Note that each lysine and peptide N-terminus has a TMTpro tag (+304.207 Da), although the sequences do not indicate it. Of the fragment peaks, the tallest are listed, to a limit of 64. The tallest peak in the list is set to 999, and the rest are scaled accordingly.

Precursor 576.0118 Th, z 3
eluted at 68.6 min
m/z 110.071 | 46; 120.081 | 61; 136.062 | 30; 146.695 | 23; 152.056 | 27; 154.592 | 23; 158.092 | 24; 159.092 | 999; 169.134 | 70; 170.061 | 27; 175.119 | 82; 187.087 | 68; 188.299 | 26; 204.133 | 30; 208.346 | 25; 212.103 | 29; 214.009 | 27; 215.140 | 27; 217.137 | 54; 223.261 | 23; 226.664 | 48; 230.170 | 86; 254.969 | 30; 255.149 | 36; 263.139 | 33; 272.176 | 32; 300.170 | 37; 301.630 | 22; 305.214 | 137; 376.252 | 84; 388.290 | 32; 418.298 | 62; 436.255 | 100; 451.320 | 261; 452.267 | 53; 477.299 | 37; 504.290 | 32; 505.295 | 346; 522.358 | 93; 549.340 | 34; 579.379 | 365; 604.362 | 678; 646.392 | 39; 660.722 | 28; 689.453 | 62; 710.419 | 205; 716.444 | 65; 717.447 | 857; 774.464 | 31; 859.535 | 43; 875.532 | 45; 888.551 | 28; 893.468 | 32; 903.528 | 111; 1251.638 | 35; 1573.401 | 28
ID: AEVLWLMGAK
ID confidence: firm, 99%
Formula: C68[13C]14H134N14[15N]4O19S | Theoretical neutral mass: 1725.0144 Da | Intensity explained: 73% | Backbone bonds with an ion: 9 of 9 | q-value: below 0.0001 | Protein: Pre-mRNA-processing factor 6 (PRPF6, O94906) | Residues: 607-616 | Stretches of unproven order: none
Identified fragments: 159.092 (imm(W)), 272.176 (int(LW-CO)), 300.170 (int(LW)), 305.214 (cleaved tag), 376.252 (b(1)), 451.320 (y(1)), 477.299 (a(2)), 505.295 (b(2)), 522.358 (y(2)), 579.379 (y(3)), 604.362 (b(3)), 689.453 (a(4)), 710.419 (y(4)), 717.447 (b(4)), 875.532 (a(5)), 903.528 (b(5))

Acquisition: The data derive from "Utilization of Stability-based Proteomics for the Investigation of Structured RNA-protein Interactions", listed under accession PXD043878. The sample was obtained from Homo sapiens. Experimental condition: strain: LNCaP; material: nuclear lysate. Peptides were generated by digestion with trypsin. The peptide ions were fragmented by HCD; the mass spectrometer was Orbitrap Exploris 480.